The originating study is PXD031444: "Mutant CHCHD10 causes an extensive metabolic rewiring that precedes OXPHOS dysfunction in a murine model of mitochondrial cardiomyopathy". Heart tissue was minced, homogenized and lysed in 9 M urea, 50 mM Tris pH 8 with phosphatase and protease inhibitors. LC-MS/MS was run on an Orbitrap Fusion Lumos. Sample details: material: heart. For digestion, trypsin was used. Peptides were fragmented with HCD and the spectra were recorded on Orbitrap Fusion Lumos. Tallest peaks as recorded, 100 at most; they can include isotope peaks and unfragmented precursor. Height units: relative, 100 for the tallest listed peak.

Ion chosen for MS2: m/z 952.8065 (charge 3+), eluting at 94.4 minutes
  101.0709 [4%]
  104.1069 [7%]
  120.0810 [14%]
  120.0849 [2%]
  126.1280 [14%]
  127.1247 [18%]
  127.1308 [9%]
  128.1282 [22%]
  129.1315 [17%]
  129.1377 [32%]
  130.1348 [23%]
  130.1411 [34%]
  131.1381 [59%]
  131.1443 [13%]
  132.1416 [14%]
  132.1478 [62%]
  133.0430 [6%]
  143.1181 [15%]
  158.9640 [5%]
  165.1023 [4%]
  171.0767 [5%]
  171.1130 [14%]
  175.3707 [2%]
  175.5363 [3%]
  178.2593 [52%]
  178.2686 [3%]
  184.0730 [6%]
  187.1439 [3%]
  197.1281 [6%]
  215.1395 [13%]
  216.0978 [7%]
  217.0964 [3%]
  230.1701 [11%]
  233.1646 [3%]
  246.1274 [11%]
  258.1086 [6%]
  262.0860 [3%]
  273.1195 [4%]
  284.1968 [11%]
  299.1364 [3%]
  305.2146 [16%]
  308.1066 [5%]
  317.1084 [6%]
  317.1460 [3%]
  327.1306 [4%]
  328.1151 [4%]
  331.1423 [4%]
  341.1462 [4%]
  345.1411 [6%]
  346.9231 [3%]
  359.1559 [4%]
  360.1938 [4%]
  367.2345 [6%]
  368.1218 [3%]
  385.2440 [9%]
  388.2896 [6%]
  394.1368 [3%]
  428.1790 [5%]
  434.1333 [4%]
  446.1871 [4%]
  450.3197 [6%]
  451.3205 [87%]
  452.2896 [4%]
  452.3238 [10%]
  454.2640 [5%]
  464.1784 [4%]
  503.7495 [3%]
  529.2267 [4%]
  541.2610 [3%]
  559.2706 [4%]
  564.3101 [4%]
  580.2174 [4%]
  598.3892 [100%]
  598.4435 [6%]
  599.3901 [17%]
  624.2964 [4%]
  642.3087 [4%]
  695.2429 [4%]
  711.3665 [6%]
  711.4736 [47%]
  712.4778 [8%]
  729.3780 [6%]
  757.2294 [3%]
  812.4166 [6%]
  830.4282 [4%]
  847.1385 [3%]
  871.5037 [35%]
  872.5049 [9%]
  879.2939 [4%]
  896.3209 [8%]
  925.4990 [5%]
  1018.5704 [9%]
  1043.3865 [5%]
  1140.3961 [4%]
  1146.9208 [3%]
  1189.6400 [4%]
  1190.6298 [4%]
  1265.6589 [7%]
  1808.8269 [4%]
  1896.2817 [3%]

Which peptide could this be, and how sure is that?
AVLTSQETLFGGSDC[Carbamidomethyl]TGNFC[Carbamidomethyl]LFK[TMTpro]
Confidence: almost certain, 99%

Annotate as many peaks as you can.
451.3205  y1
598.3892  y2
711.4736  y3
871.5037  y4
1018.5704  y5
1189.6400  y7
171.1130  b2
284.1968  b3
385.2440  b4
729.3780  b7
830.4282  b8
367.2345  b4-H2O
454.2640  b5-H2O
711.3665  b7-H2O
812.4166  b8-H2O
925.4990  b9-H2O
143.1181  a2
187.1439  LT-CO internal
197.1281  LT-H2O internal
215.1395  LT internal
216.0978  SQ internal
258.1086  QE internal
262.0860  C[Carbamidomethyl]T internal
273.1195  TGN internal
299.1364  TSQ-H2O internal
308.1066  FC[Carbamidomethyl] internal
317.1084  GGSD internal
317.1460  TSQ internal
327.1306  SQE-H2O internal
341.1462  QET-H2O internal
345.1411  SQE internal
359.1559  QET internal
434.1333  DC[Carbamidomethyl]TG internal
446.1871  TSQE internal
101.0709  imm(Q)
120.0810  imm(F)
133.0430  imm(C(cam))
305.2146  cleaved tag
126.1280  reporter
127.1247  reporter
127.1308  reporter
128.1282  reporter
129.1315  reporter
129.1377  reporter
130.1348  reporter
130.1411  reporter
131.1381  reporter
131.1443  reporter
132.1416  reporter
132.1478  reporter
452.3238  y1+i
599.3901  y2+i
712.4778  y3+i
872.5049  y4+i

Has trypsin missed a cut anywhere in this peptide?
It has none.

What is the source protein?
Serotransferrin (Tf, Q921I1), residues 619 to 641.